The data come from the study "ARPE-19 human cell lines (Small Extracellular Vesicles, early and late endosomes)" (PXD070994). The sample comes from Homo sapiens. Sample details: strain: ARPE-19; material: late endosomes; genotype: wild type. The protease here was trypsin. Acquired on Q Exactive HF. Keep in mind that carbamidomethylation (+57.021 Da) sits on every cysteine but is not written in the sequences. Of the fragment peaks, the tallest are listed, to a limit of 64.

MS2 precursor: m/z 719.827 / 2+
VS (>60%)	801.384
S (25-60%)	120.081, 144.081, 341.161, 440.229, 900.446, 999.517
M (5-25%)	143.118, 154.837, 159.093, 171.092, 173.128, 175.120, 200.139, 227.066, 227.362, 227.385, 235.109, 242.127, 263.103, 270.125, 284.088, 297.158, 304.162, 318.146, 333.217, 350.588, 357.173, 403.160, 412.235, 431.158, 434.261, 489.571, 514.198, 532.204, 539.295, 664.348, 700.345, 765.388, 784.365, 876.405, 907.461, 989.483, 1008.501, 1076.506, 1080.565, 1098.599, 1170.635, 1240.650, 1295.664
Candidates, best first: {"EN(-nh3)GFTGWTETSVK": "medium"}
Neutral mass: 1437.639 Da
Peak assignments: 120.081 (immonium F), 159.093 (immonium W), 227.066 (b2), 284.088 (b3), 333.217 (y3), 403.160 (a4), 431.158 (b4), 434.261 (y4), 514.198 (b5-H2O), 532.204 (b5), 664.348 (y6), 907.461 (y8), 1008.501 (y9)